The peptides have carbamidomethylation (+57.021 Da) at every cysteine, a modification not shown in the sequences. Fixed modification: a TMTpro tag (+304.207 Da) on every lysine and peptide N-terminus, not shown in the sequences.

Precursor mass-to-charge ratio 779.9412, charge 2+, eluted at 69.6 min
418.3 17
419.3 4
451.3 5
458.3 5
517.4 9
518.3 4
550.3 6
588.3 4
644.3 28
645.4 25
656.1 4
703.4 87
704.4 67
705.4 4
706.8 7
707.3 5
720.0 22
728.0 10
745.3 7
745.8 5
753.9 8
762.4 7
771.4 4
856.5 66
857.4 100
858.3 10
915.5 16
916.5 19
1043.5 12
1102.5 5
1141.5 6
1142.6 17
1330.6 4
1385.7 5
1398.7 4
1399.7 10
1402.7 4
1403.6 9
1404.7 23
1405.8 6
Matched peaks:
458.3 → y4
644.3 → y6
856.5 → y8
1141.5 → y11
418.3 → b1
517.4 → b2
588.3 → b3
703.4 → b4
915.5 → b6
419.3 → b1 13C
518.3 → b2 13C
Proposed sequence: LVADPDGELAVR
Assignment confidence: secure, 99%
Elemental formula: C62[13C]7H116N16[15N]2O22
Calculated mass: 1557.8687 Da
Mass error: -0.6 ppm
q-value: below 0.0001
Protein: Neopullulanase / Maltodextrin glucosidase (KY5_2221c, A0A291Q692)
Location: 73-84
Protein's organism: Streptomyces formicae

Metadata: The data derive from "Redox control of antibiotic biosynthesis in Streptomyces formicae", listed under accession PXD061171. The sample material stems from Streptomyces formicae. Biomass from SFM agar (5 days, cellophane) lysed in SDS, chloroform/methanol precipitation, trypsin digestion in SDC, TMT16plex labelling, pooled, high-pH reversed-phase fractionation, LC-MS/MS on Orbitrap Eclipse. Protein digestion was performed with trypsin. MS instrument: Orbitrap Eclipse | fragmentation: CID. Fragments were measured at unit resolution, so match them within 0.5 m/z.